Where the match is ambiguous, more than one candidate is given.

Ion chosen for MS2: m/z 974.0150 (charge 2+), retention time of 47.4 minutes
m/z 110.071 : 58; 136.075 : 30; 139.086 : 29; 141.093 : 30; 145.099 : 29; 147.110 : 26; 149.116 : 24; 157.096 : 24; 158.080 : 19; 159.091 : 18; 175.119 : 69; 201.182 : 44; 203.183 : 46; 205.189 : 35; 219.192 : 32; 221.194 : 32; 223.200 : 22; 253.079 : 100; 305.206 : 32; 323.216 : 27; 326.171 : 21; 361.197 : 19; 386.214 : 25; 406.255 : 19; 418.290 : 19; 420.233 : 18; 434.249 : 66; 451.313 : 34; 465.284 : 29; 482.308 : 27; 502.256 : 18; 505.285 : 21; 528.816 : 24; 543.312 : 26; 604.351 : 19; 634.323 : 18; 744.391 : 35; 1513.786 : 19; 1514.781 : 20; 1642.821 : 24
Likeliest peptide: (itraq8)-EAEQTVQMPFPPLR
Est. probability: 90%
Modifications: an iTRAQ 8-plex tag on the N-terminus; Molecular formula: C80[13C]7H139N22[15N]O25S; Theoretical neutral mass: 1946.0238 Da; Species: Penaeus vannamei; Neutral mass: 1946.015 Da; Order not shown by the fragments: Q4-F10, P11-L13
Fragment assignments: 175.12 -> y1; 434.25 -> b1; 744.39 -> b4-H2O; 465.28 -> y4-NH3; 482.31 -> y4; 1642.82 -> b12-NH3; 505.29 -> b2; 1514.78 -> y13 isotope; 406.26 -> a1; 1513.79 -> y13; 634.32 -> b3

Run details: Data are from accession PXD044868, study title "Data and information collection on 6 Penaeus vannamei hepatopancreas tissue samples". Source species: Penaeus vannamei. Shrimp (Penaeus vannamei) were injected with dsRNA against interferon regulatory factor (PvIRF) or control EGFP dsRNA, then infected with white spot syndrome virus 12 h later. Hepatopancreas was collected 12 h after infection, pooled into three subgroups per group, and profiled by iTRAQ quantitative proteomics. Sample conditions: material: hepatopancreas; treatment: white spot syndrome virus infection; time: 12 h post infection. The protein sample was treated with trypsin for digestion. Recorded on Q Exactive HF.